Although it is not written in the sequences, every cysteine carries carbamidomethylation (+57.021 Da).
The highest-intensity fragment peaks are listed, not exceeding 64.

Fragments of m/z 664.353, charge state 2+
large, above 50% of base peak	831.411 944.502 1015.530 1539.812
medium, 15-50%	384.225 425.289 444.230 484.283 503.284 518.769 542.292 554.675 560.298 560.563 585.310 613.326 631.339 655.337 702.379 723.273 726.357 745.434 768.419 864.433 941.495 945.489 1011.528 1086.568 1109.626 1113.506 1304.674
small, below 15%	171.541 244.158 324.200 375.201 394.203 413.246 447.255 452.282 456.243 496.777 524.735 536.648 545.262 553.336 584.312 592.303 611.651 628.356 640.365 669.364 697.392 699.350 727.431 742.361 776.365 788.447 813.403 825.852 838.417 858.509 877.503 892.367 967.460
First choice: GALAAIEAAGGKVEA (prob. 0.99)
Modified residues: none; Molecular formula: C57H98N16O20; Bonds covered: 9 of 14; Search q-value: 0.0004
Explained peaks:
y9	831.41
y10	944.50
y11	1015.53
b9	768.42
y8	702.38
b13	1109.63
y7	631.34
y6	560.30
b5	384.23
y6-H2O	542.29
y7-H2O	613.33
y5	503.28
y12	1086.57
b8	697.39
y9-H2O	813.40
b12-H2O++	496.78

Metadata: Protein cleavage by trypsin. The experiment used timsTOF Pro as its mass spectrometer.